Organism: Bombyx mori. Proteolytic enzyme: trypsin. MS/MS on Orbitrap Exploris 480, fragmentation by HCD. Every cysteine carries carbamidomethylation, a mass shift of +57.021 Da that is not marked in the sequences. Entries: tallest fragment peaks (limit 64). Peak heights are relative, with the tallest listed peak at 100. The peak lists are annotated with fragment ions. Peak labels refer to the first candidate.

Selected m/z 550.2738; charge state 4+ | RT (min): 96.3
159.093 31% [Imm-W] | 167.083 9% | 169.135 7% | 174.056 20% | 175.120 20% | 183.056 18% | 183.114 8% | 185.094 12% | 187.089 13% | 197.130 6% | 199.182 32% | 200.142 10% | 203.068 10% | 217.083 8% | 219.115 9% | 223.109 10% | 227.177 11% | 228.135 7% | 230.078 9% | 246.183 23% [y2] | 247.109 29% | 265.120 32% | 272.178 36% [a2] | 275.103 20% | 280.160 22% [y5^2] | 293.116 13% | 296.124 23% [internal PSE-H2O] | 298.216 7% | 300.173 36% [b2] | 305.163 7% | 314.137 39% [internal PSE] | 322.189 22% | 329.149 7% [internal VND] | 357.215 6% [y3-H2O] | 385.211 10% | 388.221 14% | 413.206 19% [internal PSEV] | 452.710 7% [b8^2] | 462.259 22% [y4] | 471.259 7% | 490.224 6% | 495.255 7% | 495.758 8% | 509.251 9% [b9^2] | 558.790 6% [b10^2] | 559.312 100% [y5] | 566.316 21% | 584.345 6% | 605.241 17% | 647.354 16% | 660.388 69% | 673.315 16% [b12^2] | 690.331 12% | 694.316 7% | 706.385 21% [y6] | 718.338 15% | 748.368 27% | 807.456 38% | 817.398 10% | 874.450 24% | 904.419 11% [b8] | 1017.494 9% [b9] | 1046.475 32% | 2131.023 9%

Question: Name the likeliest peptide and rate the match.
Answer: LWSAGHHDIVNDFFPSEVK (confidence 99%)